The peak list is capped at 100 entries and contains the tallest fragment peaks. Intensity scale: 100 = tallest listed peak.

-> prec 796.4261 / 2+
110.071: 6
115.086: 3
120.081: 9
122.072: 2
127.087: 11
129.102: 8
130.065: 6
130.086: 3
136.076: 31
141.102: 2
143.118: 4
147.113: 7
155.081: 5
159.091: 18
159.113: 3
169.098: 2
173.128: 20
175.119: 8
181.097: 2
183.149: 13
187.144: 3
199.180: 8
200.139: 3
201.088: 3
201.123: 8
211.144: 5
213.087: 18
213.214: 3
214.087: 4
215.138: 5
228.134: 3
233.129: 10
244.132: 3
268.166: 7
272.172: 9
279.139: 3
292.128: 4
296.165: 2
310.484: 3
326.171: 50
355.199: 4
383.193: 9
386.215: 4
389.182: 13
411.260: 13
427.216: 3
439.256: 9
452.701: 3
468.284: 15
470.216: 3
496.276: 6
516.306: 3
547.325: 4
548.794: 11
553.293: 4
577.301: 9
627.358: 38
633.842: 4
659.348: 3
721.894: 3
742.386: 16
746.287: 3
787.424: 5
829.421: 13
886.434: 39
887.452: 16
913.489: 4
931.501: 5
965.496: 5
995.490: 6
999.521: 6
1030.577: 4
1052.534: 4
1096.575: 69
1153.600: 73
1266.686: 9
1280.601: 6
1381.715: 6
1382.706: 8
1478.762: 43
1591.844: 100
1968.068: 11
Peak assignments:
y(1)+ +R 175.119
y(2)+ +P 272.172
y(3)+ +N 386.215
y(6)+ +GLA 627.358
y(7)+ +N[+0.9840] 742.386
y(8)+ +S 829.421
y(9)+ +G 886.434
y(10)+ +I 999.521
y(11)+ +P 1096.575
y(11)++ 548.794
y(12)+ +G 1153.600
y(12)++ 577.301
y(13)+ +L 1266.686
y(13)++ 633.842
y(14)+ +D 1381.715
y(15)+ +P 1478.762
b(2)+ +LP 211.144
b(3)+ +D 326.171
b(4)+ +L 439.256
b(5)+ +G 496.276
b(10)+ 965.496
a(2)+ 183.149
a(4)+ 411.260
a(5)+ 468.284
parent-H2O++ 787.424
parent+ 1591.844
int(GP-CO) 127.087
int(GP) 155.081
int(PD) 213.087
int(LGP) 268.166
int(PIGS) 355.199
int(PDLG) 383.193
y(14)+ isotope 1382.706
Putative peptide: LPDLGPIGSN[+0.9840]GLANPR
Confidence in the match: 99%
Alternatives: -
Modifications: deamidation on N10
Formula: C69H114N20O23
Error: +0.7 ppm
Backbone bonds with an ion: 13 of 15
Protein's organism: Pseudomonas aeruginosa
Neutral mass: 1590.838 Da

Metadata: Source organism: Pseudomonas aeruginosa BWHPSA046. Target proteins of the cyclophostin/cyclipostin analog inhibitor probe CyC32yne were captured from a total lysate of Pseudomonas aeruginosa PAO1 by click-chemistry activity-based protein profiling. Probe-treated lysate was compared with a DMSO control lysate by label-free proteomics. The sample: strain: PAO1; material: total cell lysate; extract: streptavidin enrichment of desthiobiotin-clicked proteins. Cleavage enzyme: trypsin. Measured on Q Exactive Plus. The peak lists were processed by MaxQuant, which moves fragments of known charge to their 1+ m/z.